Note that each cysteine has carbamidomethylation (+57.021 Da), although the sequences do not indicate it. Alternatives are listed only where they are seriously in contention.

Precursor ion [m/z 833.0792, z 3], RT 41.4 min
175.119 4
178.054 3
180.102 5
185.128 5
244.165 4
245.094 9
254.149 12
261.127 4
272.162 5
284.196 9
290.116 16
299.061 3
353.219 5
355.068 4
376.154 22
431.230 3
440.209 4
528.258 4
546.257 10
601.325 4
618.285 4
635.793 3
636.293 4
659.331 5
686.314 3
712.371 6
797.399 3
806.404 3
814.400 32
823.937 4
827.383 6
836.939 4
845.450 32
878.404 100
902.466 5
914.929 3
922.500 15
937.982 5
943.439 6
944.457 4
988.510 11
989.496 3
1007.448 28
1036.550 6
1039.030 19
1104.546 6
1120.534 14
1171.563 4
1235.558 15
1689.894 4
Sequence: SAMMTTANPLDNTLNPIHENGKK
Confidence: 90%
Mods: none
Calculated monoisotopic mass: 2496.2101 Da
Precursor error: +2.3 ppm
Share of listed intensity explained: 27%
Backbone bonds with an ion: 9 of 22
Residues the ladder does not order: S1-M3, P9-L14, P16-I17, H18-K23
Fragment annotation: 290.116 -> b3, 440.209 -> internal NPLD, 712.371 -> y6, 836.939 -> y15-NH3++, 845.450 -> y15++, 902.466 -> y16++, 922.500 -> y8, 937.982 -> y17++, 988.510 -> y18++, 1036.550 -> y9, 1039.030 -> y19++, 1104.546 -> y20++, 1689.894 -> y15

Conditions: The digest was prepared with trypsin. Recorded on Q Exactive HF.